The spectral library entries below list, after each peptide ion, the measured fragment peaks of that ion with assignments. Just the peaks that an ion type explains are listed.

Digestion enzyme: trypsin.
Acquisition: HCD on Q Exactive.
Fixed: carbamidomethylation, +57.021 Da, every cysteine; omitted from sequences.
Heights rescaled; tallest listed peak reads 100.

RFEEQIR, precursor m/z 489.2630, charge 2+
84.05	21	imm. E-H2O
86.10	48	imm. L/I
101.07	29	imm. Q
112.09	23	imm. R-NH3
120.08	6	imm. F
157.11	14	y1-H2O
158.09	33	y1-NH3
175.12	85	y1
271.18	10	y2-NH3
276.18	6	a2
288.20	7	y2
416.26	13	y3
433.22	15	b3
480.75	100	prec-NH3++
534.27	9	a4
545.24	13	b4-NH3
545.30	15	y4
562.26	32	b4
662.33	11	a5
673.29	18	b5-NH3
674.35	16	y5
690.32	38	b5
775.41	26	a6
786.38	8	b6-NH3
803.40	10	b6
821.42	33	y6
Confidence: 0.99